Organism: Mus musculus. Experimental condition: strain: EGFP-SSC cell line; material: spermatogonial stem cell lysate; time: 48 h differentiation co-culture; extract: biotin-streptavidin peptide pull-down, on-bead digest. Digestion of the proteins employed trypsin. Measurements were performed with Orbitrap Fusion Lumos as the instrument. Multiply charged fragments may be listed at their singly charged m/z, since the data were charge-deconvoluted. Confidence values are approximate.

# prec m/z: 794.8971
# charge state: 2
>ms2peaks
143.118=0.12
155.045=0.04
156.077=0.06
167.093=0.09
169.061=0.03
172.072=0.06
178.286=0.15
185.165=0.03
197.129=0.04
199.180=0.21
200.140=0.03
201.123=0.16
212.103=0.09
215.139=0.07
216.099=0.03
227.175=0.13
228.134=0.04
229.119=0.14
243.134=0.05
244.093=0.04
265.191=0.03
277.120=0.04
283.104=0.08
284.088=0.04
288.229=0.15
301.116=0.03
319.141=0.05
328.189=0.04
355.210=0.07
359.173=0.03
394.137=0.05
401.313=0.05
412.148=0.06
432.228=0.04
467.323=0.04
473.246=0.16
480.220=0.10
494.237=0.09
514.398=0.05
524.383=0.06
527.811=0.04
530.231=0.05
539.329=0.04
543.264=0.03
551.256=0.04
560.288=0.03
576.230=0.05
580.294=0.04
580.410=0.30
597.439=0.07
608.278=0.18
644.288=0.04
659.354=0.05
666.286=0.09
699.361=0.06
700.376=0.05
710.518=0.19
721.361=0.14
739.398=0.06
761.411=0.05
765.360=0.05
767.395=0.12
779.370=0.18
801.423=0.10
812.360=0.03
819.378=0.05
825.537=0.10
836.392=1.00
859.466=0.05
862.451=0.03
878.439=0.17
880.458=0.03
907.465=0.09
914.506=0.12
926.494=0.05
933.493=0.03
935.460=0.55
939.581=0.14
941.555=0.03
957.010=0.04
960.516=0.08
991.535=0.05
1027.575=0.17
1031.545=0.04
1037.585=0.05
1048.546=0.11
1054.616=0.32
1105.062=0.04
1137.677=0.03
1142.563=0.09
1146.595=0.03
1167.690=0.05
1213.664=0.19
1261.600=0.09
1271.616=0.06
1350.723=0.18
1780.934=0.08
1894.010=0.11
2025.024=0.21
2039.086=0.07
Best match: DLVDDATSLVQLYH
Conf.: 90%
Intensity explained: 9%
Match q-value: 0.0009
Precursor neutral mass: 1587.780 Da
Peptide ends: one end was not made by the enzyme
Residues whose order the peaks leave open: D1-L2, S8-L9
Fragment assignments: 156.077 is y1, 201.123 is a2, 229.119 is b2, 319.141 is y2, 328.189 is b3, 432.228 is y3, 543.264 is y4-NH3, 560.288 is y4, 659.354 is y5, 859.466 is y7, 960.516 is y8, 1031.545 is y9, 1146.595 is y10, 1261.600 is y11